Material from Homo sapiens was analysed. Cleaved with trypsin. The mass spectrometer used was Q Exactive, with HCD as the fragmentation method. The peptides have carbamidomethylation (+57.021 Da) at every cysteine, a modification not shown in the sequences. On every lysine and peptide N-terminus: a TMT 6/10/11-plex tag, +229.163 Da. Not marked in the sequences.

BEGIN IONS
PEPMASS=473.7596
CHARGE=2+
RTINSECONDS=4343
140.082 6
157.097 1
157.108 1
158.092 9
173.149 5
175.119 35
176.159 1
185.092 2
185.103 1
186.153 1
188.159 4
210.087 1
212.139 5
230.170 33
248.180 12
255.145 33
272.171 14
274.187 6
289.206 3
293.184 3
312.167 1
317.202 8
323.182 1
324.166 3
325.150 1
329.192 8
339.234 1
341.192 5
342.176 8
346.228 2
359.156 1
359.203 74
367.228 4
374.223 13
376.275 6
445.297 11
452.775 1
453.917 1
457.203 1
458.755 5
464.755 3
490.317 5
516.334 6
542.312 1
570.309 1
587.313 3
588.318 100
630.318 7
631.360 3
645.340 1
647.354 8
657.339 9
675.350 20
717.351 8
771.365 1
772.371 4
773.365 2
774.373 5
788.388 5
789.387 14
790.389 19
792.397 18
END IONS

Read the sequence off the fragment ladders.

For precursor m/z 473.7596 and charge 2+: neutral mass 945.505 Da.

Series: y; read from: C-terminus; start: water plus a proton (19.018):
y1 175.119: +156.101 = R
y2 272.171: +97.052 = P
y3 359.203: +87.032 = S
y? 630.318: +271.115 = a gap, perhaps D + R
What is left from the last y ion to MH+: 316.19 = S with the terminal +229.16

Here is the b series, read from the N-terminus and starting from a proton (1.007):
b1 317.202: +316.195 = S with the terminal +229.16
b2 374.223: +57.021 = G
b4 588.318: +214.095 = a gap, perhaps D + V
b5 675.350: +87.032 = S
Interval from the last b ion to the full peptide (MH+ less H2O): 253.15 = a gap, perhaps P + R

So far the sequence reads SG[214.095]SPR, with masses in place of the unread parts.

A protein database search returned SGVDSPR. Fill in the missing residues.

214.095: VD, 214.095 by calculation
Whole peptide: calculated 945.508 Da, measured 945.505.

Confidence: 95%
Fragment matches:
m/z 588.318: b4
m/z 359.203: y3
m/z 175.119: y1
m/z 230.170: tag ion
m/z 255.145: y2-NH3
m/z 675.350: b5
m/z 272.171: y2
m/z 374.223: b2
m/z 445.297: a3
m/z 158.092: y1-NH3
m/z 657.339: b5-H2O
m/z 317.202: b1
m/z 647.354: a5
m/z 342.176: y3-NH3
m/z 630.318: y6
m/z 341.192: y3-H2O
m/z 289.206: a1
m/z 464.755: prec-H2O²⁺
m/z 346.228: a2
m/z 185.092: internal SP
m/z 457.203: y4-NH3
m/z 359.156: internal GVDS
m/z 157.097: internal GV
m/z 570.309: b4-H2O
m/z 157.108: y1-H2O